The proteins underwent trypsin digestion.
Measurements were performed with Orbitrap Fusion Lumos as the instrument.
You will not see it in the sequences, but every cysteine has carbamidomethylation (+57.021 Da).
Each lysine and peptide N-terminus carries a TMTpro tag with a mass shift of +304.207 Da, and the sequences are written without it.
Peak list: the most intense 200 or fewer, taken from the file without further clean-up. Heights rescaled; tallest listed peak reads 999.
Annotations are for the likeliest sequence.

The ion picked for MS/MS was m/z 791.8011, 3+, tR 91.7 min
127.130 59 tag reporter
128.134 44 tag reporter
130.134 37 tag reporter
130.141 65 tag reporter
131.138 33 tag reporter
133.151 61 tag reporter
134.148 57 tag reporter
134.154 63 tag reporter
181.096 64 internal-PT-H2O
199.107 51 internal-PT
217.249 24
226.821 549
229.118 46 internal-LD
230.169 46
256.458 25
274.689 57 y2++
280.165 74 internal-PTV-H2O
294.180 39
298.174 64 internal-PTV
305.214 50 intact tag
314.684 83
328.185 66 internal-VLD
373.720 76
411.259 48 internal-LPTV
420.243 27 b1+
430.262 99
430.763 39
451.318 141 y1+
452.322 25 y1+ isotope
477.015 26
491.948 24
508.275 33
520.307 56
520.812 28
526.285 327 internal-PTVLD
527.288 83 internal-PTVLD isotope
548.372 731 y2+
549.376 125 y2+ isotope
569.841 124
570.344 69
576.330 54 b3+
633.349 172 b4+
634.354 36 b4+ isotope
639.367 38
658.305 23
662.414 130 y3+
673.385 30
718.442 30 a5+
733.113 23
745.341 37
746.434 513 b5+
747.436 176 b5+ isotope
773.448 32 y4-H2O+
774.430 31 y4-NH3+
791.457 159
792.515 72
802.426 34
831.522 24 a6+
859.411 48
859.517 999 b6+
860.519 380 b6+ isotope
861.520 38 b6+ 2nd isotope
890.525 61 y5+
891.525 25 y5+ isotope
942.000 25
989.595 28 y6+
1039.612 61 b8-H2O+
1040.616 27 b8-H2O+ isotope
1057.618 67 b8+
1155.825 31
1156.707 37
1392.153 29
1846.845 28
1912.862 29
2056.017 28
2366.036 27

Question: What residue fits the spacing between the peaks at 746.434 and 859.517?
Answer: gap=113.083; residue=leucine or isoleucine (L/I); residue mass=113.084

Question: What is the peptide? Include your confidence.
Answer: {"DGVGLLPTVLDVVENPK": "99%"}

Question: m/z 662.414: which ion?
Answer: That peak, m/z 662.414, is y3+: the last 3 residues (NPK), charge 1+.

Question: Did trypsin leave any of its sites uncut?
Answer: Missed sites: 0.